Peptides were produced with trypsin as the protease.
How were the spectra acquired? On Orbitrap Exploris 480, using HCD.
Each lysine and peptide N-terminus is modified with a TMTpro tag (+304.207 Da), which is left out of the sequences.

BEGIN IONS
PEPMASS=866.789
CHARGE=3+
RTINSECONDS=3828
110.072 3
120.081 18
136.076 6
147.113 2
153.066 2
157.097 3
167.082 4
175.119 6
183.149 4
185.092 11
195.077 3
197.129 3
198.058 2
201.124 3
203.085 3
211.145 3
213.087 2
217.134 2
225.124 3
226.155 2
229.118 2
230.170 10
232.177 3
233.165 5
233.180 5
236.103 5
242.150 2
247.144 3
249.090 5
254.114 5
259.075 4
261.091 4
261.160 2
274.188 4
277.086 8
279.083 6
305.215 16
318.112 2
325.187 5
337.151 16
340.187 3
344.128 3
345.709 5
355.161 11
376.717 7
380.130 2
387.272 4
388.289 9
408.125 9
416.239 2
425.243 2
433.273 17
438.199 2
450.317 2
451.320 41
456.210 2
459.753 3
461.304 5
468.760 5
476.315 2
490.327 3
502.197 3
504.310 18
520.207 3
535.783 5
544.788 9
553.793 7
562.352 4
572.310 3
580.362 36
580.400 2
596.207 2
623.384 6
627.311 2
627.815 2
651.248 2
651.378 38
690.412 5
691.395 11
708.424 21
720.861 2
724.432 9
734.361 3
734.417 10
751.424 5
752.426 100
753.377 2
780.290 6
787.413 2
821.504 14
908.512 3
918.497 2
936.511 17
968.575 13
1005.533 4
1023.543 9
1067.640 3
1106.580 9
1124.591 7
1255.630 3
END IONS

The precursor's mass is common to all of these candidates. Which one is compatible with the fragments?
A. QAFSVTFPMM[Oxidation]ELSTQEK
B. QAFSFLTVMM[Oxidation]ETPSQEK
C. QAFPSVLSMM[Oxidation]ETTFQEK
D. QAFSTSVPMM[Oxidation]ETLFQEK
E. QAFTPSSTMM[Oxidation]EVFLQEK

E, QAFTPSSTMM[Oxidation]EVFLQEK.

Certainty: 0.90
Next best: QAFTPSSTM[Oxidation]MEVFLQEK [0.05]
Assigned peaks, assuming the first: 120.081 imm F | 157.097 internal PS-CO | 167.082 internal PS-H2O | 185.092 internal PS | 201.124 internal EV-CO | 229.118 internal EV | 233.165 internal FL-CO | 242.150 internal LQ | 247.144 internal VF | 249.090 internal M[Oxidation]E-CO | 259.075 internal M[Oxidation]E-H2O | 261.160 internal FL | 277.086 internal M[Oxidation]E | 279.083 internal MM[Oxidation] | 305.215 cleaved tag | 345.709 y3-H2O++ | 380.130 internal TMM[Oxidation] | 408.125 internal MM[Oxidation]E | 433.273 b1 | 451.320 y1 | 476.315 a2 | 504.310 b2 | 562.352 y2-H2O | 580.362 y2 | 623.384 a3 | 651.248 internal PSSTMM[Oxidation] | 651.378 b3 | 690.412 y3-H2O | 691.395 y3-NH3 | 708.424 y3 | 724.432 a4 | 734.417 b4-H2O | 752.426 b4 | 821.504 y4 | 908.512 a6 | 918.497 b6-H2O | 936.511 b6 | 968.575 y5 | 1005.533 b7-H2O | 1023.543 b7 | 1067.640 y6 | 1106.580 b8-H2O | 1124.591 b8 | 1255.630 b9